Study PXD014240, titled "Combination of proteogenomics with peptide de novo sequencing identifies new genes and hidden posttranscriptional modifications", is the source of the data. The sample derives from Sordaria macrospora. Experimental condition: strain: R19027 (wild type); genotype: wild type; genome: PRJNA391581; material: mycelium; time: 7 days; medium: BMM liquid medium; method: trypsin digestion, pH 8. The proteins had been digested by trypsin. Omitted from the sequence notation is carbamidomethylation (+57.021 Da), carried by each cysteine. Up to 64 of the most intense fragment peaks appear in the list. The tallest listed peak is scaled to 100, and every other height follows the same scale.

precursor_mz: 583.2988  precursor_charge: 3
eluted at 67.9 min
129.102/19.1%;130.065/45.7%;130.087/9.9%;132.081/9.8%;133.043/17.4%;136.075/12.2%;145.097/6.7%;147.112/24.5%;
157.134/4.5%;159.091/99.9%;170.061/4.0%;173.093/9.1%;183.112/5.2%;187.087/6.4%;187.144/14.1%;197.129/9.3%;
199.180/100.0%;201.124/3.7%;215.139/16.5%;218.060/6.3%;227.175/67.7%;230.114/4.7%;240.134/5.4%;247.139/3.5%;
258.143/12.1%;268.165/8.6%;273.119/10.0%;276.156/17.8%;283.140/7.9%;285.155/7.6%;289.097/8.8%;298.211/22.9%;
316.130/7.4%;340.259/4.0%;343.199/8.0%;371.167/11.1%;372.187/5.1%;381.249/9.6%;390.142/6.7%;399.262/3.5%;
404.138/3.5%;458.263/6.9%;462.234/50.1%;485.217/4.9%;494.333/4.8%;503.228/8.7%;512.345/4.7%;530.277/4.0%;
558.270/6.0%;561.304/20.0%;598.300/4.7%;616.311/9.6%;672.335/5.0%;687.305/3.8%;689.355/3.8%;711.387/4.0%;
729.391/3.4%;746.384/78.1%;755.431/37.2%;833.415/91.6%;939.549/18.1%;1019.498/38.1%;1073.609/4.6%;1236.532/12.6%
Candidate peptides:
1. IIITAGCWSGQVWEK (confidence 0.99)
Elemental formula: C80H122N20O22S
Monoisotopic mass: 1746.8763 Da
Share of listed intensity explained: 75%
Backbone bonds with an ion: 11 of 14
Taxon: Sordaria macrospora
Order taken from the database: T4-A5, G6-C7
What each peak is:
129.102  y1-H2O
130.087  y1-NH3
133.043  imm(C(cam))
145.097  TA-CO internal
147.112  y1
159.091  imm(W)
173.093  TA internal
187.144  IT-CO internal
197.129  IT-H2O internal
199.180  a2
215.139  IT internal
218.060  GC internal
227.175  b2
230.114  TAG internal
258.143  y2-H2O
273.119  SGQ internal
276.156  y2
285.155  GQV internal
289.097  AGC internal
316.130  WE internal
340.259  b3
343.199  ITAG internal
372.187  SGQV internal
390.142  TAGC internal
399.262  IITA internal
404.138  GCW internal
462.234  y3
494.333  b5-H2O
512.345  b5
561.304  y4
672.335  y5-NH3
689.355  y5
711.387  b7-H2O
729.391  b7
746.384  y6
833.415  y7
1019.498  y8
1236.532  y10